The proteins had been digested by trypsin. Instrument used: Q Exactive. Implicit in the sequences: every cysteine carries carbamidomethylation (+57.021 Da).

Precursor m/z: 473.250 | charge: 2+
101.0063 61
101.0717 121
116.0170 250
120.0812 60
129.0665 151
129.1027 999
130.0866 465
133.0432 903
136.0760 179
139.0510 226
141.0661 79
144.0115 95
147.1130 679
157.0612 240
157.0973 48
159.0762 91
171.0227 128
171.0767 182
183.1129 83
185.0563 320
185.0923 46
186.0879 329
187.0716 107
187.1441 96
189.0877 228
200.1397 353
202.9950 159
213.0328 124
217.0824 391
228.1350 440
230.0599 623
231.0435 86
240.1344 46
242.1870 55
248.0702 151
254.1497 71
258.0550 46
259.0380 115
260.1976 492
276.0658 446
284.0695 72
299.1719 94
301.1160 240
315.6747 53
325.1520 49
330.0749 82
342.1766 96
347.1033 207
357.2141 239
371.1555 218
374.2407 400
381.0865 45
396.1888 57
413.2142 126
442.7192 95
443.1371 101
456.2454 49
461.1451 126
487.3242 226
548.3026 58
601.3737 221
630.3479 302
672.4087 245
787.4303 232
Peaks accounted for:
* 129.1027 = y1-H2O
* 130.0866 = y1-NH3
* 147.1130 = y1
* 189.0877 = a2
* 217.0824 = b2
* 242.1870 = y2-H2O
* 260.1976 = y2
* 315.6747 = y6++
* 630.3479 = y6
Interpretation: TDVPSGELK (95%)
Elemental formula: C40H68N10O16; Theoretical neutral mass: 944.4815 Da; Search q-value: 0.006; Source protein: Translation initiation factor IF-2 (infB, A0AAE6IRQ9); Location: 19-27; Precursor neutral mass: 944.485 Da; Order taken from the database: T1-D2, P4-E7
Likely interfering peptide: CDANINLK/2 at m/z 474.24, with b2 276.0658, b3 347.1033, y3 374.2407, b4 461.1451, y4 487.3242, y6 672.4087, y7 787.4303